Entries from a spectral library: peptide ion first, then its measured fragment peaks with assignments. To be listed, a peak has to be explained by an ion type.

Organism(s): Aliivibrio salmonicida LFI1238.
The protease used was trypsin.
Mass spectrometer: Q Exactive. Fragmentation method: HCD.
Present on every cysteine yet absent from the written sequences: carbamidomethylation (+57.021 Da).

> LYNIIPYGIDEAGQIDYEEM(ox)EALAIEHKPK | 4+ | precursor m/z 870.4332
244.165 [31] y2
245.076 [13] int. DE
249.159 [32] a2
257.124 [8] int. AGQ
261.123 [14] int. PY
266.161 [19] int. HK
267.108 [7] int. EH
277.085 [6] int. EM(ox)
277.154 [24] b2
278.113 [25] int. YN
293.113 [5] int. YE
316.114 [7] int. DEA
318.144 [26] int. PYG
341.218 [18] int. NII
372.260 [14] y3
388.117 [7] int. EEM(ox)-H2O
391.197 [100] b3
395.203 [9] int. EHK
403.233 [18] y7-NH3(2+)
406.127 [5] int. EEM(ox)
431.228 [14] int. IPYG
476.286 [34] a4
504.281 [54] b4
508.288 [7] int. IEHK
509.320 [14] y4
546.255 [31] int. PYGID
589.370 [10] a5
600.338 [8] b5-NH3
617.365 [16] b5
638.361 [20] y5
675.297 [15] int. PYGIDE
751.445 [15] y6
822.484 [23] y7
852.418 [10] y14(2+)
877.932 [9] y15-CH4SO(2+)
909.932 [16] y15(2+)
910.433 [20] y15(2+) isotope
935.567 [12] y8
966.474 [13] y16(2+)
1006.604 [11] y9
1027.014 [6] y18-CH4SO(2+)
1059.014 [13] y18(2+)
1094.534 [7] y19(2+)
1135.646 [7] y10
1282.684 [5] y11
1411.723 [5] y12
Confidence in the match: 0.99